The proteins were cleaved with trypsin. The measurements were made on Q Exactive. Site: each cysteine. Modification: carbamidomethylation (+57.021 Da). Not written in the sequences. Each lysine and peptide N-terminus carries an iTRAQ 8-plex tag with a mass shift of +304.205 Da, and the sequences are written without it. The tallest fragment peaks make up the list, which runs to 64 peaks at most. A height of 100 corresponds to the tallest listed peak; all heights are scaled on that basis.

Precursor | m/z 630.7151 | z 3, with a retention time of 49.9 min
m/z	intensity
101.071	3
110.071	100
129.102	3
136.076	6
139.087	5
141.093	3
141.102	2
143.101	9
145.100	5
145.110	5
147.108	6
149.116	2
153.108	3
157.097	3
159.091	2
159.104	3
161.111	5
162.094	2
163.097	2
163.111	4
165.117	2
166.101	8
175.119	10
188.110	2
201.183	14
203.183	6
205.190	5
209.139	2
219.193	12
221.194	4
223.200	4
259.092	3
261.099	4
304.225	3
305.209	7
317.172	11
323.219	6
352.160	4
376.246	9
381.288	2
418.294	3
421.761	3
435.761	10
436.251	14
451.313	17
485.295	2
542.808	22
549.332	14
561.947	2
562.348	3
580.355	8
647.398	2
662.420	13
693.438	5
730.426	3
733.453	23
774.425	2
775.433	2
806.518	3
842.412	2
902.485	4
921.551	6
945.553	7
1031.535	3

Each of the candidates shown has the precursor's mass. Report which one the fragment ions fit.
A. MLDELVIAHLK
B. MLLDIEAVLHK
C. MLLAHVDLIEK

Option: C; peptide: MLLAHVDLIEK. Matched b and y ion counts: 3 for A, 4 for B and 12 for C.

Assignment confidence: confident, 99%
Peak identities: immonium H (110.071), b4 (733.453), b7++ (542.808), y1 (451.313), b1 (436.251), b2 (549.332), b3 (662.420), b5++ (435.761), y2 (580.355), intact tag (305.209), y5 (921.551), y3 (693.438), int. HVD (352.160), y4 (806.518), y2-H2O (562.348), b6++ (485.295)